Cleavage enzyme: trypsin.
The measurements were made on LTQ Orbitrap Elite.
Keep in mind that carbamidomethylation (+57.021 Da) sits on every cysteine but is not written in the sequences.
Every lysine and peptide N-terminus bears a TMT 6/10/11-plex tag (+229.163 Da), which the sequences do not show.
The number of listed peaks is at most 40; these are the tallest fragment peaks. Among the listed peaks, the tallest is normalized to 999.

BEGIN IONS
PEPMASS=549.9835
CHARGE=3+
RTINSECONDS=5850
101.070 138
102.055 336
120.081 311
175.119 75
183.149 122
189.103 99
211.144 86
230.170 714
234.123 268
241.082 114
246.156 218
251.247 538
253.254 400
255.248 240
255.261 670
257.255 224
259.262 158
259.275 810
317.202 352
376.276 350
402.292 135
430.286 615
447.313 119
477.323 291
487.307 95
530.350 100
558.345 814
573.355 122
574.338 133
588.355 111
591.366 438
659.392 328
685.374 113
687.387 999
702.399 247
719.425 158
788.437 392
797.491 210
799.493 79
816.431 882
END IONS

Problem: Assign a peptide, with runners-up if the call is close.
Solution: SLQEELQNTK - 99%

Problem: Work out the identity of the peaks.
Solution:
  101.07 Imm-Q
  102.06 Imm-E
  230.17 intact tag
  317.20 b1
  376.28 y1
  402.29 a2
  430.29 b2
  477.32 y2
  530.35 a3
  558.35 b3
  573.36 y3-H2O
  574.34 y3-NH3
  591.37 y3
  659.39 a4
  687.39 b4
  702.40 y4-NH3
  719.43 y4
  788.44 a5
  816.43 b5

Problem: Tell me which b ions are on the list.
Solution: b1, b2, b3, b4 and b5.